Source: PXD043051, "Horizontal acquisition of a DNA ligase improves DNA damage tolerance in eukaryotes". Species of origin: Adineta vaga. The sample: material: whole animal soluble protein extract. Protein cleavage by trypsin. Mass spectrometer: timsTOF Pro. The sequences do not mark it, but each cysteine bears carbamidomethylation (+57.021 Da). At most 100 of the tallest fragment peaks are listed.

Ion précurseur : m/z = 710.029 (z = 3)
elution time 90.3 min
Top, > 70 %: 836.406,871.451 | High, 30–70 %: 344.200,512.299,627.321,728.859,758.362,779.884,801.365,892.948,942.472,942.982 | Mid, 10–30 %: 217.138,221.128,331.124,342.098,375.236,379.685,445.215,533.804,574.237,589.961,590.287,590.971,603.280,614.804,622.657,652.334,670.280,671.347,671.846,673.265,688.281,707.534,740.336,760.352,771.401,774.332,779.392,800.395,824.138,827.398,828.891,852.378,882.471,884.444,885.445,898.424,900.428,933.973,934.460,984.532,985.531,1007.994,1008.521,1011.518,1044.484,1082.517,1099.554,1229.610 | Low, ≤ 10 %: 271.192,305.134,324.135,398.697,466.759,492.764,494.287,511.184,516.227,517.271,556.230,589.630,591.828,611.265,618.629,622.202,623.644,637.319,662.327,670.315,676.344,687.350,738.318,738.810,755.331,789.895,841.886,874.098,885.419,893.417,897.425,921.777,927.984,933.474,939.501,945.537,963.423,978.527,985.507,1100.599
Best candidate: IMVLNTDLEDILMDHSLR
Probability: 0.99
Runners-up: n/a
Elemental formula: C91H154N24O30S2; Explained intensity: 51%; Order taken from the database: S16-R18
Interpreted peaks:
| m/z | ion |
|---|---|
| 375.236 | y3 |
| 512.299 | y4 |
| 627.321 | y5 |
| 758.362 | y6 |
| 379.685 | y6^2+ |
| 871.451 | y7 |
| 984.532 | y8 |
| 492.764 | y8^2+ |
| 1099.554 | y9 |
| 614.804 | y10^2+ |
| 671.347 | y11^2+ |
| 728.859 | y12^2+ |
| 779.392 | y13^2+ |
| 836.406 | y14^2+ |
| 892.948 | y15^2+ |
| 942.472 | y16^2+ |
| 1007.994 | y17^2+ |
| 344.200 | b3 |
| 494.287 | y4-18 |
| 827.398 | y14-18^2+ |
| 884.444 | y15-17^2+ |
| 933.474 | y16-18^2+ |
| 933.973 | y16-17^2+ |
| 882.471 | b8-18 |
| 1011.518 | b9-18 |
| 217.138 | a2 |
| 331.124 | int. NTD |
| 671.846 | y11^2+ M+1 |
| 942.982 | y16^2+ M+1 |